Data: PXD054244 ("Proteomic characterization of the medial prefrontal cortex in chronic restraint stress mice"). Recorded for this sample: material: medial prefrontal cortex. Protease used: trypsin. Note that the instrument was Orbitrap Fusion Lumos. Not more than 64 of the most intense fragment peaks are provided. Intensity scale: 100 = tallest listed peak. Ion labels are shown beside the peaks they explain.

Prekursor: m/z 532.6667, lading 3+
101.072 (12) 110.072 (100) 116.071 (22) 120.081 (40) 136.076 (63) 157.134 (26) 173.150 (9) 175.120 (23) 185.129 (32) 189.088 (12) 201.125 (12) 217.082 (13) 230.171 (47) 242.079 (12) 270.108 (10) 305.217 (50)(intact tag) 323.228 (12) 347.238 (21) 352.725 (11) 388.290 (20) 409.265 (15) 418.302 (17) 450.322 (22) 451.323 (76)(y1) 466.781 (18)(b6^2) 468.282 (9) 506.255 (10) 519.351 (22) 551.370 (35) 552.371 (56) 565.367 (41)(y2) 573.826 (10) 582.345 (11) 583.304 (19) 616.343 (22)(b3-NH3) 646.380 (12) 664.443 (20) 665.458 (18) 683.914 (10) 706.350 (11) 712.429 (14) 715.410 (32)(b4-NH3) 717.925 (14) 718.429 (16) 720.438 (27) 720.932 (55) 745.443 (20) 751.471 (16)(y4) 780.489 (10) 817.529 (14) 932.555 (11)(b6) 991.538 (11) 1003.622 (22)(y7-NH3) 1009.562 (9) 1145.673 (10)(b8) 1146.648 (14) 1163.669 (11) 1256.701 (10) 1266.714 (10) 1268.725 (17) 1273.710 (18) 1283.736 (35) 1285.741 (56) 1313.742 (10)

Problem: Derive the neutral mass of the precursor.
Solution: Take the m/z, subtract 1.00728, multiply what remains by 3, and you get 1594.978 Da.

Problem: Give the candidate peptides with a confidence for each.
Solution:
1. [TMTpro]-RDGVISVNK[TMTpro], near certain

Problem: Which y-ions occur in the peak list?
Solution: y1, y2 and y4.

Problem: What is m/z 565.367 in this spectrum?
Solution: The ion observed at m/z 565.367 is y2. It represents the last 2 residues (NK), charge 1+.